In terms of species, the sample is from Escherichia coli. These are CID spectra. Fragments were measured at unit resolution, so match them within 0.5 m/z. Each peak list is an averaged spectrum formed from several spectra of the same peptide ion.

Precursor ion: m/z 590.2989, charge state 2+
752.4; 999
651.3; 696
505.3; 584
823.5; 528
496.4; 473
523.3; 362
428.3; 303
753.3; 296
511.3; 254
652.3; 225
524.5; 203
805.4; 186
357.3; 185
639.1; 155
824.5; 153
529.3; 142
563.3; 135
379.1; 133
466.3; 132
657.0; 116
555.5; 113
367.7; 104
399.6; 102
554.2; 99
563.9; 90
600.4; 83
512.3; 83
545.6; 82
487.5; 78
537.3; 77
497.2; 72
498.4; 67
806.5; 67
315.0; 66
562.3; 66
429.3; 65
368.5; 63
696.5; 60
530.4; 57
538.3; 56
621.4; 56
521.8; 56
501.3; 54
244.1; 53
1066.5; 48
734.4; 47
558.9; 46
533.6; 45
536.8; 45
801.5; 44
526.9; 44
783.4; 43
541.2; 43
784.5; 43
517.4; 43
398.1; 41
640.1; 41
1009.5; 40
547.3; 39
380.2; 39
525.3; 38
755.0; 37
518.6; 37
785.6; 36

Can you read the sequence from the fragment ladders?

The 2+ precursor ion, m/z 590.2989, has neutral mass 1178.583 Da.

Series: y; read from: C-terminus; start: water plus a proton (19.018):
y ion 379.1: +360.1 = an unassigned stretch
y ion 466.3: +87.2 = S
y ion 523.3: +57.0 = G
y ion 651.3: +128.0 = tentatively K/Q, or A + G, order unknown
y ion 752.4: +101.1 = T
y ion 823.5: +71.1 = A
y ion 1009.5: +186.0 = W
y ion 1066.5: +57.0 = G
Final y -> MH+: 113.1 = L/I

Take a proton (1.007) as the start and read the b series from the N-terminus:
b ion 357.3: +356.3 = an unassigned stretch
b ion 428.3: +71.0 = A
b ion 529.3: +101.0 = T
b ion 600.4: +71.1 = A
b ion 801.5: +201.1 = tentatively N + S, order unknown
Step from the final b ion to the whole peptide (MH+ - H2O): 360.1 = an unassigned stretch

b 600.4 plus y 523.3 differs from the neutral mass plus two protons by 56.9 = G

Together the steps give LGWATAGGS[gap 360.1], with each open stretch written as its mass. I and L are not distinguished.

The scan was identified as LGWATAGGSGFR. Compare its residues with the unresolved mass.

GFR weighs 360.191, for the gap of 360.1.
Total: 1178.583 Da calculated, 1178.583 Da from the precursor.

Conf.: firm
Fragment matches: 379.1 (y3 +GFR), 466.3 (y4 +S), 523.3 (y5 +G), 651.3 (y7 +AG), 752.4 (y8 +T), 823.5 (y9 +A), 1009.5 (y10 +W), 1066.5 (y11 +G), 357.3 (b3 +LGW), 428.3 (b4 +A), 529.3 (b5 +T), 600.4 (b6 +A), 801.5 (b9 +GGS), 562.3 (y6-H2O), 563.3 (y6-NH3), 734.4 (y8-H2O), 367.7 (y8-H2O++), 805.4 (y9-H2O), 496.4 (y10-H2O++), 511.3 (b5-H2O), 696.5 (b8-H2O), 783.4 (b9-H2O), 501.3 (a5), 505.3 (y10++ or y5-H2O), 380.2 (y3 iso1), 429.3 (b4 iso1), 512.3 (b5-H2O iso1), 530.4 (b5 iso1), 652.3 (y7 iso1), 753.3 (y8 iso1), 824.5 (y9 iso1)